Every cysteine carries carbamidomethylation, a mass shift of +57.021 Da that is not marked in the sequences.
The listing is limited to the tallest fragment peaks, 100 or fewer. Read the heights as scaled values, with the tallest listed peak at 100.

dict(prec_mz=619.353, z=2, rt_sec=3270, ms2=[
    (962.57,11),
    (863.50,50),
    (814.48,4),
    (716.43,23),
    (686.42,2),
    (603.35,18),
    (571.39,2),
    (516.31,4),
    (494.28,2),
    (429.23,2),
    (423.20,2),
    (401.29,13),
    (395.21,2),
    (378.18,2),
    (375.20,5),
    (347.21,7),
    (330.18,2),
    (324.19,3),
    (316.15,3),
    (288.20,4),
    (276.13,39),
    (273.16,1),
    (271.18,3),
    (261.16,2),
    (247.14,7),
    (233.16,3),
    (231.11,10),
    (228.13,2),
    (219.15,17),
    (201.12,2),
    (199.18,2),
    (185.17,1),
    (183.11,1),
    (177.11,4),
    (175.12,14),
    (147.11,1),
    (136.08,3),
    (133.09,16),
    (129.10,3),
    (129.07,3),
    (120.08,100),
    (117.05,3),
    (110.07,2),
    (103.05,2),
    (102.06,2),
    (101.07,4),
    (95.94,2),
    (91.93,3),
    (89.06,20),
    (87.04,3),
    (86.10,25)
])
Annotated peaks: 175.12 y1 | 288.20 y2 | 401.29 y3 | 516.31 y4 | 603.35 y5 | 716.43 y6 | 863.50 y7 | 962.57 y8 | 129.07 b2 | 276.13 b3 | 375.20 b4 | 271.18 y2-17 | 101.07 a2 | 347.21 a4 | 183.11 int LS-18 | 201.12 int LS | 219.15 int FV-28 | 233.16 int FL-28 | 247.14 int FV | 261.16 int FL | 316.15 int LSD | 429.23 int LSDL | 86.10 imm(L/I) | 120.08 imm(F)
Potential peptides:
* GAFVFLSDLIR: 0.99
Elemental formula: C59H92N14O15; Calculated mass: 1236.6867 Da; Intensity explained: 79%; Bonds covered: 9 of 10; Species: Coprothermobacter proteolyticus; Precursor neutral mass: 1236.691 Da; Order taken from the database: G1-A2

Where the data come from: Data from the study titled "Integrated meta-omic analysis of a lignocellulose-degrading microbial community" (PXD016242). The sample: organism: SEM1b microbial consortium (Ruminiclostridium thermocellum, Coprothermobacter proteolyticus, Methanothermobacter thermautotrophicus and others); material: cells from culture; medium: spruce cellulose medium; time: 13 h. Proteins were subjected to digestion with trypsin. Spectra were recorded on Q Exactive using HCD fragmentation.